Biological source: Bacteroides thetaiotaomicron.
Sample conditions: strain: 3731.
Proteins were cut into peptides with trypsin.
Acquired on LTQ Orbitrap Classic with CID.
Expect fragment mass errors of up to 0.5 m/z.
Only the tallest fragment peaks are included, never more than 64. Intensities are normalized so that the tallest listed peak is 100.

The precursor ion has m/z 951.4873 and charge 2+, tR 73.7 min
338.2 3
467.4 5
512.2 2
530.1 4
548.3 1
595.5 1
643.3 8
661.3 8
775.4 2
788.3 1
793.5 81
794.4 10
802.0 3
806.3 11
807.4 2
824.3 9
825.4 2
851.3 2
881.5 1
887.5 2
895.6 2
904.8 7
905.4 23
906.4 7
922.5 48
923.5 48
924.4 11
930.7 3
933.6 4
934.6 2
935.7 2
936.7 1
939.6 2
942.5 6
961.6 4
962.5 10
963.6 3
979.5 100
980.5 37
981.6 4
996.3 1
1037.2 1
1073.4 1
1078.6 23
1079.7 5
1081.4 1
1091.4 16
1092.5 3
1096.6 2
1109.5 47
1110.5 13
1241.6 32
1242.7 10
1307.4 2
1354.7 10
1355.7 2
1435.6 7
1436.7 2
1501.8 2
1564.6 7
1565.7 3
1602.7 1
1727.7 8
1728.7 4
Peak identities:
338.2	y2
467.4	y3
793.5	y6
922.5	y7
979.5	y8
1078.6	y9
1241.6	y10
1354.7	y11
802.0	y13++
851.3	y14++
548.3	b5
661.3	b6
824.3	b7
923.5	b8
1109.5	b10
1435.6	b13
1564.6	b14
1727.7	b15
530.1	b5-H2O
643.3	b6-H2O
806.3	b7-H2O
962.5	b9-H2O
1091.4	b10-H2O
905.4	b8-H2O or y7-NH3
942.5	prec-H2O++
794.4	y6 M+1
807.4	b7-H2O M+1
825.4	b7 M+1
924.4	b8 M+1
963.6	b9-H2O M+1
1079.7	y9 M+1
1092.5	b10-H2O M+1
1110.5	b10 M+1
1242.7	y10 M+1
1355.7	y11 M+1
1436.7	b13 M+1
1565.7	b14 M+1
1728.7	b15 M+1
Rank 1: SLVTFIYVGEPTQEYR, 99%
Modifications: none | Molecular formula: C88H132N20O27 | Error: +1.6 ppm | Intensity explained: 86% | Bonds covered: 11 of 15 | Protein: Biopolymer transport protein (BatF92_33540, A0A0P0FK63) | Precursor neutral mass: 1900.960 Da